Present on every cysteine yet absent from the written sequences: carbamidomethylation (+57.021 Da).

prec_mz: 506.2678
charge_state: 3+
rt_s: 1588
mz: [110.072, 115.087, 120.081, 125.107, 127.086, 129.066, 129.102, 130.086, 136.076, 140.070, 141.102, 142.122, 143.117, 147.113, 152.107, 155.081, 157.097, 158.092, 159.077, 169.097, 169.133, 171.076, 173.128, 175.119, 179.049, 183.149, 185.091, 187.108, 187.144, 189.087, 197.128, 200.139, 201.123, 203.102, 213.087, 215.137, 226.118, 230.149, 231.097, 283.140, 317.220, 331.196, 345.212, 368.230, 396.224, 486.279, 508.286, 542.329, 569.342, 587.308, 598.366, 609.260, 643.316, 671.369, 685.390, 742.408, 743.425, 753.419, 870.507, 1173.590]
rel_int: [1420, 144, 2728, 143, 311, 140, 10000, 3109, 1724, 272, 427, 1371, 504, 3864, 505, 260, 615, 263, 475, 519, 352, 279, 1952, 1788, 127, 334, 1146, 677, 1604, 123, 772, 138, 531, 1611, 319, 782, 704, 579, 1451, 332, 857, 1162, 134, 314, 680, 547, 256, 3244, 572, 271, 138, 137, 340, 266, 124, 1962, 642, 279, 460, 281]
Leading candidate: LTESDTKAEPQGIK
Estimated probability: 99%
Modified residues: none; Theoretical neutral mass: 1515.7781 Da; Precursor error: +2.3 ppm; Intensity explained: 51%; Bonds covered: 9 of 13; Precursor neutral mass: 1515.782 Da; Stretches of unproven order: L1-T2, S4-D5, P10-Q11, G12-I13
What each peak is: {"129.102": "y1-H2O", "130.086": "y1-NH3", "147.113": "y1", "187.144": "a2", "197.128": "b2-H2O", "215.137": "b2", "283.140": "int(PQG)", "317.220": "y3", "396.224": "int(PQGI)", "486.279": "y9 2+", "542.329": "y5", "587.308": "y11 2+", "643.316": "y12-NH3 2+", "671.369": "y6", "742.408": "y7", "870.507": "y8"}

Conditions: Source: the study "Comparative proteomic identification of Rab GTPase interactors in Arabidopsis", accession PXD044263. Taxonomy: Arabidopsis thaliana. Sample details: strain: Col-0; material: roots; treatment: naphthyl acetic acid; dose: 5 µM; time: 3 days after treatment (17 days growth); medium: 0.3x Murashige and Skoog, 1% sucrose, liquid; extract: anti-GFP co-immunoprecipitation of crosslinked microsomes. Cleaved with trypsin. MS/MS acquired on Q Exactive.